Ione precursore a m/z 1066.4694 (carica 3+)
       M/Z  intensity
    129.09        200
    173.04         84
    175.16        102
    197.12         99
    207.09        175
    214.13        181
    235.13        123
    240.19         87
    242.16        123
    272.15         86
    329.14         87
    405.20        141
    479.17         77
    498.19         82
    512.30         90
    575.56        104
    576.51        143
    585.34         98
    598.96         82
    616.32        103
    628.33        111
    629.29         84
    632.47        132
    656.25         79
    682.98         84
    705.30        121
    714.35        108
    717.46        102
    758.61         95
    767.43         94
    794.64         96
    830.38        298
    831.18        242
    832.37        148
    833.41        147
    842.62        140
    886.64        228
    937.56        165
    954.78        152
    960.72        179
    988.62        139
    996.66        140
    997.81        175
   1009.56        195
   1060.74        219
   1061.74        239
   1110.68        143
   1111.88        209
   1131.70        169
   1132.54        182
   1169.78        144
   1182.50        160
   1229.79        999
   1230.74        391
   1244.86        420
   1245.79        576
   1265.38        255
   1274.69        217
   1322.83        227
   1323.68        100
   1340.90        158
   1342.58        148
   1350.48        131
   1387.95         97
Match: SFTSMDAPVMIMN(deam)GKDEMHDVEDELAQR (0.85)
Precursor error: +1.3 ppm | Intensity explained: 32% | Order not shown by the fragments: S1-F2, T3-M5, P8-V9, M10-I11, G14-E17, M18-V21, E22-D23, E24-Q27
Ion assignments: 175.16 -> y1, 616.32 -> y5, 1342.58 -> y11, 886.64 -> y15++, 1009.56 -> y17++, 1131.70 -> y19++, 1229.79 -> y21++, 1265.38 -> y22++, 1322.83 -> y23++, 988.62 -> y26+++, 235.13 -> b2, 656.25 -> b12++, 1169.78 -> b21++, 405.20 -> b4-H2O, 207.09 -> a2, 1060.74 -> p-H2O+++

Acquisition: The sample was sourced from Mus musculus. Conditions of this sample: strain: TX1072 female embryonic stem cell line or derived clone; material: embryonic stem cell nuclear extract; extract: anti-FLAG immunoprecipitation, on-bead digest. Proteolysis: trypsin. Instrument used: Orbitrap Fusion. Fragmentation used: HCD. Fragments were measured at unit resolution, so match them within 0.5 m/z.